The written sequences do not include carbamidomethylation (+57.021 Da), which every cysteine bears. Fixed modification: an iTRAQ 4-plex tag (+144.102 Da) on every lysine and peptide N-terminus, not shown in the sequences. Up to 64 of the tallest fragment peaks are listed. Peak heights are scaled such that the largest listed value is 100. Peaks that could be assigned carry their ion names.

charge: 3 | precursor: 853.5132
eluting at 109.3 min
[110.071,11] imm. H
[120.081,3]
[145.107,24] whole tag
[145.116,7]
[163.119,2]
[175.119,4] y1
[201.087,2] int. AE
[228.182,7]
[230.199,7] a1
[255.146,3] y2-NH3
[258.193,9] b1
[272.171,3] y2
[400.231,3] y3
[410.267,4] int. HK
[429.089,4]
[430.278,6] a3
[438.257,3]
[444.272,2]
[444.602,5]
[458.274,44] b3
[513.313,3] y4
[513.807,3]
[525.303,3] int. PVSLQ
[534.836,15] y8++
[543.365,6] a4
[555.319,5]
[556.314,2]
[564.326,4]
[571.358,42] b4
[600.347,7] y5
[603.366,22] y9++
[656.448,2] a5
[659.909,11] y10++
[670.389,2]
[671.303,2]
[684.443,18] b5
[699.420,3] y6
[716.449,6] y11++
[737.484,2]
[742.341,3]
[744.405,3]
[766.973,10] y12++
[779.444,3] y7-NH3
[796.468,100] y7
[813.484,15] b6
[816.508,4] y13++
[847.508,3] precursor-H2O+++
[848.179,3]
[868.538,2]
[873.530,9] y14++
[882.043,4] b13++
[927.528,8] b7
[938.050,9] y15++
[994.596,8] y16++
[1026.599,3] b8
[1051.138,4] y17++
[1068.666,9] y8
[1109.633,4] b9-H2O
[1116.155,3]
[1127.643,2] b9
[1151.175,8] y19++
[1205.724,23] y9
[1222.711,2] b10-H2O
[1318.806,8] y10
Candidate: IAELLENVTLIHKPVSLQPR, very strong
Calculated monoisotopic mass: 2557.5199 Da; Error: -0.8 ppm; Taxon: Homo sapiens

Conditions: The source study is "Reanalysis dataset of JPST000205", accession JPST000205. The sample was sourced from Homo sapiens. Quantitative proteomics comparing a metastatic clone of the colorectal cancer cell line HCT116 with its non-metastatic parent clone. Samples were iTRAQ 4-plex labelled (metastatic: 116/117. Sample details: strain: HCT116; material: cells; health: colorectal cancer; itraq mix: metastatic clone (116, 117) vs non-metastatic parent clone (114, 115). The protease here was trypsin. Note that the instrument was LTQ Orbitrap Velos.